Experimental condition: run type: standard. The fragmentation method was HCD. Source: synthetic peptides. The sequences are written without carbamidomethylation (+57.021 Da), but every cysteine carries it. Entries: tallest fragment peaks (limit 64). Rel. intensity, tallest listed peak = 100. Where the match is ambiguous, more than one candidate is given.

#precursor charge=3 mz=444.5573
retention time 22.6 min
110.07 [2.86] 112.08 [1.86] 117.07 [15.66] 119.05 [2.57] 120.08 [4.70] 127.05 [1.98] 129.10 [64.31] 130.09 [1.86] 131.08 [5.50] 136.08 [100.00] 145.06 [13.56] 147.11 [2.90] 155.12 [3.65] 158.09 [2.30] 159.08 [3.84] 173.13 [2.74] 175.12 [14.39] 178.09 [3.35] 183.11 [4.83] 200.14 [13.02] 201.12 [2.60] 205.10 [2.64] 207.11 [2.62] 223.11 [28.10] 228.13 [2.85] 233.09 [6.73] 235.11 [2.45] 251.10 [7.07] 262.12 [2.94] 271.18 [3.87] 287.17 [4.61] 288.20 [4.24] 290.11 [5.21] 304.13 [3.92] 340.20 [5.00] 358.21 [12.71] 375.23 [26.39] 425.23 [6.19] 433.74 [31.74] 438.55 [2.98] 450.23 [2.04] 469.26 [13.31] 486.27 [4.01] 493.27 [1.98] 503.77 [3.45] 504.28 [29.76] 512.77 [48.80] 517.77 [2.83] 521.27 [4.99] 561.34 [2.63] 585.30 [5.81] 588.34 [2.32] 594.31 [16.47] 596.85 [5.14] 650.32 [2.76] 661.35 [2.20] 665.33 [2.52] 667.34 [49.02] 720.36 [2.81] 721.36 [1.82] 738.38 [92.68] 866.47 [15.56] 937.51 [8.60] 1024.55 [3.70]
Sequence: GSYSAKAYESIR, 99%
Mods: none
Formula: C58H90N16O20
Calculated mass: 1330.6517 Da
Precursor mass error: -1.2 ppm
Explained intensity: 83%
Precursor neutral mass: 1330.650 Da
Ions assigned:
Y immonium: 136.08
y6: 738.38
y5: 667.34
y9++: 512.77
y7++: 433.74
y4: 504.28
SY-CO internal: 223.11
y3: 375.23
y10++: 594.31
a2: 117.07
y7: 866.47
y1: 175.12
b2: 145.06
y8++: 469.26
AK internal: 200.14
y3-NH3: 358.21
y8: 937.51
SY internal: 251.10
SY-H2O internal: 233.09
y7-NH3++: 425.23
y10-H2O++: 585.30
SA-CO internal: 131.08
b3-H2O: 290.11
SI-H2O internal: 183.11
SAK internal: 287.17
y2: 288.20
y4-H2O: 486.27
y2-NH3: 271.18
SA internal: 159.08
y9: 1024.55
y9-H2O++: 503.77
p-H2O+++: 438.55
y6-H2O: 720.36
y5-NH3: 650.32
SI-CO internal: 173.13
AY-CO internal: 207.11
SI internal: 201.12
b7: 665.33
AY internal: 235.11
y1-NH3: 158.09
YSAK internal: 450.23
b2-H2O: 127.05
y6-NH3: 721.36